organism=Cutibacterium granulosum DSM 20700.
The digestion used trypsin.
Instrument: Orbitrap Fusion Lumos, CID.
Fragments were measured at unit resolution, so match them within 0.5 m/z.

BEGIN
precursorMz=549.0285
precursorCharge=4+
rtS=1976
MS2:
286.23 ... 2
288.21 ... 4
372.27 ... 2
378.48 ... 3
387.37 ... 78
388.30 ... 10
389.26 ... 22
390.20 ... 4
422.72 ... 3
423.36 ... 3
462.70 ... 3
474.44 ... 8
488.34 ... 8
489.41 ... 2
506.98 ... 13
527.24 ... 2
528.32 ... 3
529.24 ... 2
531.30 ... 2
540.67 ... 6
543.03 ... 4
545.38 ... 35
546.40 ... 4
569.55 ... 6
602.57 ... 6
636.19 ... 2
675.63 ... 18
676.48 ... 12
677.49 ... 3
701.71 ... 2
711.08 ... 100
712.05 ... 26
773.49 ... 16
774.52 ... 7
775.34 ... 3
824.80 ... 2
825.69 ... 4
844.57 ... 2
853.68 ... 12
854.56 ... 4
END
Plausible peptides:
  SVSGHVAHPGQYEAPMGVTLR, 99%
Molecular formula: C95H149N29O29S
Calculated monoisotopic mass: 2192.0797 Da
Mass error: +2.4 ppm
Share of listed intensity explained: 76%
Bonds covered: 7 of 20
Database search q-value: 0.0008
Source protein: NADH-quinone oxidoreductase subunit F (H641_05903, U1FA80)
Species: Cutibacterium granulosum
Neutral mass: 2192.085 Da
Specificity: one end was not made by the enzyme
Fragment matches: 288.21 [y2], 372.27 [y3-NH3], 387.37 [y7^2+], 389.26 [y3], 390.20 [y3 isotope], 422.72 [y8^2+], 474.44 [b14^3+], 488.34 [y4], 489.41 [y4 isotope], 506.98 [b15^3+], 528.32 [y5-NH3], 545.38 [y5], 546.40 [y5 isotope], 675.63 [b13^2+], 711.08 [b14^2+], 773.49 [y7], 774.52 [y7 isotope], 824.80 [b16^2+], 853.68 [b17^2+]